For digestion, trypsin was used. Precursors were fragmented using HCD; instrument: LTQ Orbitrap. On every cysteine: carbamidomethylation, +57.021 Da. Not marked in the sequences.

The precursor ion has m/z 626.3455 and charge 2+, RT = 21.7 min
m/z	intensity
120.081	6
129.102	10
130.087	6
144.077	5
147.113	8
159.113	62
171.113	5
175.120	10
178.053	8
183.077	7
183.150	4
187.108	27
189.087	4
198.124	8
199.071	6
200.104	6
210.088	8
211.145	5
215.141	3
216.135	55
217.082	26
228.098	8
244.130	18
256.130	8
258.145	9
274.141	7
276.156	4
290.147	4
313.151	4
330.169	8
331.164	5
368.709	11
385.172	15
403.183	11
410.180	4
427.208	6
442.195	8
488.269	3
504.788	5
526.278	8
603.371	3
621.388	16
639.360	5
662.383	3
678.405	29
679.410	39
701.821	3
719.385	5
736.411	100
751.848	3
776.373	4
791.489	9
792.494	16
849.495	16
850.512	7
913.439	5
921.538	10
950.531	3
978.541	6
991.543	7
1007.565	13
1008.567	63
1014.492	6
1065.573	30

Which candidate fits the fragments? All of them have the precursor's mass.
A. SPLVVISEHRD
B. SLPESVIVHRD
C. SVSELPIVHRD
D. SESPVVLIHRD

C, i.e. SVSELPIVHRD. The number of matched b and y ions is 2 for A, 4 for B, 12 for C and 3 for D.

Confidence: probable
Assigned peaks: y6+ = 736.411; a2+ = 159.113; y9+ = 1065.573; b2+ = 187.108; y7+ = 849.495; b4-H2O+ = 385.172; y6++ = 368.709; b4+ = 403.183; y4+ = 526.278; internal SEL = 330.169; b3-H2O+ = 256.130; b3+ = 274.141; y8+ = 978.541; y3+ = 427.208; y6-NH3+ = 719.385; y5+ = 639.360; y2+ = 290.147; y3-NH3+ = 410.180; internal PIVHR = 603.371